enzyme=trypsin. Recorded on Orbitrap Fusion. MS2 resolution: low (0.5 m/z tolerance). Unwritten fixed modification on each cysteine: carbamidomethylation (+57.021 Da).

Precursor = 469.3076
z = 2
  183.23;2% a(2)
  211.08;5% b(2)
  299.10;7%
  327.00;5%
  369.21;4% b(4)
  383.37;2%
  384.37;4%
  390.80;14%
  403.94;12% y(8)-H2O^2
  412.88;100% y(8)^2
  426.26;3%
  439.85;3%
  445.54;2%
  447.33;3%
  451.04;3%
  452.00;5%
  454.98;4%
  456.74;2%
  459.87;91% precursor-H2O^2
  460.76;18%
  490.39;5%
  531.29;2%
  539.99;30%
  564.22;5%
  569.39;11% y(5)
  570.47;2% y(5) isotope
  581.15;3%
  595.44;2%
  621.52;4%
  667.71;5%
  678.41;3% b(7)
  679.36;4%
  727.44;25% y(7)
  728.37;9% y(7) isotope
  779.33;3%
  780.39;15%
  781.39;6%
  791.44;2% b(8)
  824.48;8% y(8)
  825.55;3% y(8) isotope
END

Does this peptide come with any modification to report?
No, none to report.

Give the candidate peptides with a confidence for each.
1) LPGTPVLIK (confidence 0.99)

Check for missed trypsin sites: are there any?
No, none.

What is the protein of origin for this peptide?
Photosystem II stability/assembly factor (KP509_10G037400, A0A8T2U0Z2), residues 191 to 199.

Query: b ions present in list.
b2, b4, b7 and b8.